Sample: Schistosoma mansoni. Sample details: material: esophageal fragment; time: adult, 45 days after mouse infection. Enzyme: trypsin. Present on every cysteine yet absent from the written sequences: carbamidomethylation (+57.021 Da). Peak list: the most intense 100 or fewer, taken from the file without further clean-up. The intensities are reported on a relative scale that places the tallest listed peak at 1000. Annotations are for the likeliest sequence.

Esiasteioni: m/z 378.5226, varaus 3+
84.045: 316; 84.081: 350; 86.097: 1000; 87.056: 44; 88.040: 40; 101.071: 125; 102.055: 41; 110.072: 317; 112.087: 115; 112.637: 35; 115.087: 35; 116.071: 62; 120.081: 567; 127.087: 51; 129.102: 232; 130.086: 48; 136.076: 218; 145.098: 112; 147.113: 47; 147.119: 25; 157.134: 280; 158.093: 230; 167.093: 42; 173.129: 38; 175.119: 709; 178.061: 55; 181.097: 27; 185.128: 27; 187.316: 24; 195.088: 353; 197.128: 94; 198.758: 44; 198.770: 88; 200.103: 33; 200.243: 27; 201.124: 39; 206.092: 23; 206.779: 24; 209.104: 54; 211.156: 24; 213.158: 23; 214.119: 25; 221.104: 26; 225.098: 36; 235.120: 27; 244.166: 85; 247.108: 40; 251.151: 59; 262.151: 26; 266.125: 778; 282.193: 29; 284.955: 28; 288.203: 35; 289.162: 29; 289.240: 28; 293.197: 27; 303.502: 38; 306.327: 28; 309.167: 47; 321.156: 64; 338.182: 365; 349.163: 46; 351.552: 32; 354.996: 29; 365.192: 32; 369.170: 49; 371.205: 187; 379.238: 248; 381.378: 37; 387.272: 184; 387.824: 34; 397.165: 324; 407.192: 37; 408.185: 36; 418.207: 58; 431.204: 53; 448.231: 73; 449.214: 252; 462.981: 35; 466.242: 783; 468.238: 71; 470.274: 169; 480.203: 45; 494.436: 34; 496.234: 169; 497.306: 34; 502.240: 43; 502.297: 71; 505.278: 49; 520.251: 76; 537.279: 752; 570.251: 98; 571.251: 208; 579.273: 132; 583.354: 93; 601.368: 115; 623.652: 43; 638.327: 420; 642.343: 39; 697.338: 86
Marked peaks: 175.119 y1; 338.182 y2; 466.242 y3; 537.279 y4; 638.327 y5; 195.088 b2; 266.125 b3; 397.165 b4; 496.234 b5; 158.093 y1-NH3; 321.156 y2-NH3; 448.231 y3-H2O; 449.214 y3-NH3; 520.251 y4-NH3; 579.273 b6-H2O; 167.093 a2; 369.170 a4; 468.238 a5; 173.129 int. VT-CO; 200.103 int. AQ; 201.124 int. VT; 209.104 int. HA; 84.045 imm. Q-NH3; 101.071 imm. Q; 110.072 imm. H; 112.087 imm. R-NH3; 136.076 imm. Y
ID: GHAMVTAQYR 0.99
Elemental formula: C48H76N16O14S | Monoisotopic mass: 1132.5448 Da | Mass error: +1.1 ppm | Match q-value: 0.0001 | From protein: rRNA 2'-O-methyltransferase fibrillarin (A0A3Q0KF71) | Observed mass: 1132.546 Da | Stretches of unproven order: G1-H2